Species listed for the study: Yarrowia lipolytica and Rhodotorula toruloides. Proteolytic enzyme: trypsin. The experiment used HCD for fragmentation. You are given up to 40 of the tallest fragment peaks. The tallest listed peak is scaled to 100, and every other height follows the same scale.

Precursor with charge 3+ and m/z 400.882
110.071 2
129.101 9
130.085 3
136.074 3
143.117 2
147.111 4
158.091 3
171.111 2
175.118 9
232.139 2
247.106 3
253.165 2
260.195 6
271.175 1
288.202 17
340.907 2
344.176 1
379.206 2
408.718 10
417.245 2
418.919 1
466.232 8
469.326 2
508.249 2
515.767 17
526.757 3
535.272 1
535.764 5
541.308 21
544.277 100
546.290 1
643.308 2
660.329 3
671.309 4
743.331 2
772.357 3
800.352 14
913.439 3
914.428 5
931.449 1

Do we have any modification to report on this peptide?
The answer is no.

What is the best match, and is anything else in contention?
1. LGVDRNEELR (99%)

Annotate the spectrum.
y1: 175.118
y2: 288.202
y3: 417.245
y4: 546.290
y5: 660.329
y6++: 408.718
y7: 931.449
y7++: 466.232
y8++: 515.767
y9++: 544.277
b2: 171.111
b5: 541.308
b8: 913.439
y1-NH3: 158.091
y2-NH3: 271.175
y5-NH3: 643.308
y7-NH3: 914.428
y9-H2O++: 535.272
y9-NH3++: 535.764
a2: 143.117

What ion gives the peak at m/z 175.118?
Identity of m/z 175.118: y1 - the last residue (R), charge 1+.

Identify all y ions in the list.
y1, y2, y3, y4, y5, y6, y7, y8 and y9.

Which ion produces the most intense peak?
The peak at m/z 544.277 is assigned to y9++, which represents the last 9 residues (GVDRNEELR), charge 2+.

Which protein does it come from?
Malic enzyme (AAT19DRAFT_12761, A0A2T0ACK8, Rhodotorula toruloides), residues 530 to 539; the same sequence is also encoded elsewhere (other genes: 3).